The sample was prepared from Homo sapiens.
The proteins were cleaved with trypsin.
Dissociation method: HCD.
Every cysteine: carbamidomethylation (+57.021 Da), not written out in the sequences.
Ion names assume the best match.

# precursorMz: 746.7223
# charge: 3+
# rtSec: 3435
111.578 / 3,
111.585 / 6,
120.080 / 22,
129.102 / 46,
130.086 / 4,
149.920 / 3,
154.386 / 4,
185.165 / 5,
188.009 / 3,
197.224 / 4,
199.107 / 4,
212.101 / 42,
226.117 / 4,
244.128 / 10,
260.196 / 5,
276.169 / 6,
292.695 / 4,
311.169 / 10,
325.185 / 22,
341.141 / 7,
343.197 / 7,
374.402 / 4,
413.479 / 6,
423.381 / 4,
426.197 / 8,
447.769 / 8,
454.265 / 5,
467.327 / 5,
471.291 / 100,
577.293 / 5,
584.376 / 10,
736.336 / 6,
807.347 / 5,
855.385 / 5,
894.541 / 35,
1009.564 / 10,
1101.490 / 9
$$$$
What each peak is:
260.196 → y_2 +LK
471.291 → y_4 +PN
584.376 → y_5 +I
292.695 → y_5 2+
894.541 → y_8 +PNV
447.769 → y_8 2+
1009.564 → y_9 +D
244.128 → b_2 +KD
736.336 → b_6
1101.490 → b_9 +AFF
129.102 → y_1-H2O
130.086 → y_1-NH3
454.265 → y_4-NH3
226.117 → b_2-H2O
341.141 → b_3-H2O
212.101 → internal-PN
276.169 → internal-FK
311.169 → internal-PNV
325.185 → internal-IPN
426.197 → internal-DPNV
120.080 → immonium F
Match: KDDFVMAFFKDPNVIPNLK
Assignment confidence: 90%
PTMs: none
Elemental formula: C105H160N24O28S
Theoretical neutral mass: 2237.1555 Da
Precursor mass error: -4.6 ppm
Taxon: Homo sapiens